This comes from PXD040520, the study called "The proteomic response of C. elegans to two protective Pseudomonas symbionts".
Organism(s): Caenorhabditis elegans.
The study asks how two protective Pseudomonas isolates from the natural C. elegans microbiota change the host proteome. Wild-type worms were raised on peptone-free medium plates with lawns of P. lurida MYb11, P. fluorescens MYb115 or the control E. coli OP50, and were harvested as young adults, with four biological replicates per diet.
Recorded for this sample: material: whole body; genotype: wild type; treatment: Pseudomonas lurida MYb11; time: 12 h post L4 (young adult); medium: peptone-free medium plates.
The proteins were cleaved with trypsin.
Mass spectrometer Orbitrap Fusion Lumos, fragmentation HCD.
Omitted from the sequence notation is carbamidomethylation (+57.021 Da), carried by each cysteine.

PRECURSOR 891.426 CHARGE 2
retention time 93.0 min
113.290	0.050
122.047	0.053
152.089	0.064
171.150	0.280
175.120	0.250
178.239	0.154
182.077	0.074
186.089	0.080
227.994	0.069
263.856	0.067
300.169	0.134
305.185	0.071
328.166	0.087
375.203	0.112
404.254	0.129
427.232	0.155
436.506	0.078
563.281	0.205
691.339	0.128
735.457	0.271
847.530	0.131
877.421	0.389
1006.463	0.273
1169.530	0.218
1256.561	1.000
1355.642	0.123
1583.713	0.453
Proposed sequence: VVGGGGVSYEWQSTAER, near certain, 99%
Monoisotopic mass: 1780.8380 Da; Intensity explained: 68%; Bonds covered: 10 of 16; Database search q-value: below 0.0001; Source protein: Kettin homolog (ketn-1, V6CLP5); Protein positions: 3676-3692; Order taken from the database: S13-T14, A15-E16
Peak assignments: a2 at 171.15, y1 at 175.12, y3 at 375.20, b6 at 427.23, y5 at 563.28, y6 at 691.34, y7 at 877.42, y8 at 1006.46, y9 at 1169.53, y10 at 1256.56, y15 at 1583.71